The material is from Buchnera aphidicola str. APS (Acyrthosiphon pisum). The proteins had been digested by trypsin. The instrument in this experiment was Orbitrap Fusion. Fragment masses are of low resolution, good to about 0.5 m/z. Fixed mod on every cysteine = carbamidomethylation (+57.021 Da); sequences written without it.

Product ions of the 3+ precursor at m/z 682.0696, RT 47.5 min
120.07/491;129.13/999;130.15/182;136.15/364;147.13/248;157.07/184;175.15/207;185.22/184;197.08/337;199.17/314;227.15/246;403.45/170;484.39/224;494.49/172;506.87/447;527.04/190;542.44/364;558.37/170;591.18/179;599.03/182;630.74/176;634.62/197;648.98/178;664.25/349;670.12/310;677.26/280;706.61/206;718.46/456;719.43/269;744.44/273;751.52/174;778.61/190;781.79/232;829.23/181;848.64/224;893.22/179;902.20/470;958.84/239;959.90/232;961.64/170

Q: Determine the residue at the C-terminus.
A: The residue is lysine (K).

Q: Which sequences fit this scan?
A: KLFTLNTGHAIAAYLGLIK (99%)

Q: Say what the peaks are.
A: y1-H2O = 129.13, Imm-F = 120.07, y17^2+ = 902.20, b9^2+ = 506.87, b10^2+ = 542.44, Imm-Y = 136.15, y13^2+ = 664.25, b13^2+ = 670.12, y1 = 147.13, y18^2+ = 958.84, y8 = 848.64, y6 = 706.61, b12^2+ = 634.62, b11^2+ = 599.03, b17^2+ or y17-H2O^2+ = 893.22, b14^2+ = 751.52, b16^3+ = 558.37, y9 = 961.64

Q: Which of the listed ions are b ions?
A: b9, b10, b11, b12, b13, b14 and b16.

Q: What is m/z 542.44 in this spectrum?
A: That peak, m/z 542.44, is b10^2+: the first 10 residues (KLFTLNTGHA), charge 2+.

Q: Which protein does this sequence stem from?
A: Mannitol-1-phosphate 5-dehydrogenase (mtlD, P57634), residues 211 to 229.